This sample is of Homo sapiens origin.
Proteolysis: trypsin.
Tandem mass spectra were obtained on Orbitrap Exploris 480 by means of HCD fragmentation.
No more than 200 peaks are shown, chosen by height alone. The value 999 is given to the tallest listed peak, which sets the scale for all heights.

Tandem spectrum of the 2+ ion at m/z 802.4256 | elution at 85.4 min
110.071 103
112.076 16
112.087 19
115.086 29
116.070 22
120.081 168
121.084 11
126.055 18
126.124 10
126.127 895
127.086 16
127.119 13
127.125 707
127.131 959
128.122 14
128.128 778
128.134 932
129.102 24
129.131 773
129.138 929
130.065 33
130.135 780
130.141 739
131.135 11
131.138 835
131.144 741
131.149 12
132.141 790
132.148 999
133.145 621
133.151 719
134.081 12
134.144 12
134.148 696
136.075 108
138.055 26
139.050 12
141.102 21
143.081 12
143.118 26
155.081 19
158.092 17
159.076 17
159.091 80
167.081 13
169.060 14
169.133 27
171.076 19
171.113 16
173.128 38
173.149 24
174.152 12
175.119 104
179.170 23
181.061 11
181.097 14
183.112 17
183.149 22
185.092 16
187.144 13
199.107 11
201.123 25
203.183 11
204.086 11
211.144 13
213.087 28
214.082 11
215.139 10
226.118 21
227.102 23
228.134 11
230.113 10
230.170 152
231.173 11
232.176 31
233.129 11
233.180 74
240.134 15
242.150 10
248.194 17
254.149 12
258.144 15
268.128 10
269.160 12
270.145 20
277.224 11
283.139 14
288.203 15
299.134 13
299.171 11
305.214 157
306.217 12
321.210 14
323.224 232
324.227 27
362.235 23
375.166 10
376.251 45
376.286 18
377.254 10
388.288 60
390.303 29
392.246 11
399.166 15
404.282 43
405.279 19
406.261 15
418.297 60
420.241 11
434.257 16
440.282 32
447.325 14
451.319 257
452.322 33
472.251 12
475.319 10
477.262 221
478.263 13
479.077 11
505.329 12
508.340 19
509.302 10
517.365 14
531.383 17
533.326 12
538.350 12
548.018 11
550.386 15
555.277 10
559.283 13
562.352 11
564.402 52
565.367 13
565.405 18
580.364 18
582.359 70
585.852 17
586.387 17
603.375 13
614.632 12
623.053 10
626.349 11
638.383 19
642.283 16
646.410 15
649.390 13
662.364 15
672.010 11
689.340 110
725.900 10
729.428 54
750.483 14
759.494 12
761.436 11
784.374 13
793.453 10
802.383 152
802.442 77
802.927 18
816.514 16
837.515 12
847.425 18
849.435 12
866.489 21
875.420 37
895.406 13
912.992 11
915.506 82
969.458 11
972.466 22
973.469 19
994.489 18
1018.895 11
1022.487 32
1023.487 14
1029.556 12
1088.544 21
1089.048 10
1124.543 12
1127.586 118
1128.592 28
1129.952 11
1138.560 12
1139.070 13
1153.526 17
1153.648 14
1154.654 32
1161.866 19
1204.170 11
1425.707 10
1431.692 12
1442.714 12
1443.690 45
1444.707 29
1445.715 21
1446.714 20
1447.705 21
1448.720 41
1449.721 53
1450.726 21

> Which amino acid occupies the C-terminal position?
Lysine (K)

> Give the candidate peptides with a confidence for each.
{"(tmtpro)-GDPN(deam)WFMK(tmtpro)": "secure, 98%"}

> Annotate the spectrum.
120.081 [immonium F] | 121.084 [immonium F 13C] | 126.124 [tag reporter] | 126.127 [tag reporter] | 127.119 [tag reporter] | 127.125 [tag reporter] | 127.131 [tag reporter] | 128.122 [tag reporter] | 128.128 [tag reporter] | 128.134 [tag reporter] | 129.131 [tag reporter] | 129.138 [tag reporter] | 130.135 [tag reporter] | 130.141 [tag reporter] | 131.135 [tag reporter] | 131.138 [tag reporter] | 131.144 [tag reporter] | 131.149 [tag reporter] | 132.141 [tag reporter] | 132.148 [tag reporter] | 133.145 [tag reporter] | 133.151 [tag reporter] | 134.144 [tag reporter] | 134.148 [tag reporter] | 159.091 [immonium W] | 305.214 [intact tag] | 306.217 [intact tag 13C] | 362.235 [b1] | 399.166 [internal PN(deam)W] | 451.319 [y1] | 452.322 [y1 13C] | 477.262 [b2] | 478.263 [b2 13C] | 582.359 [y2] | 689.340 [b4] | 729.428 [y3] | 847.425 [a5] | 875.420 [b5] | 915.506 [y4] | 994.489 [a6] | 1022.487 [b6] | 1023.487 [b6 13C] | 1127.586 [y6] | 1128.592 [y6 13C] | 1153.526 [b7]

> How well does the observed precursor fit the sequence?
m/z calculated: 802.4253. Resulting error: +0.3 ppm.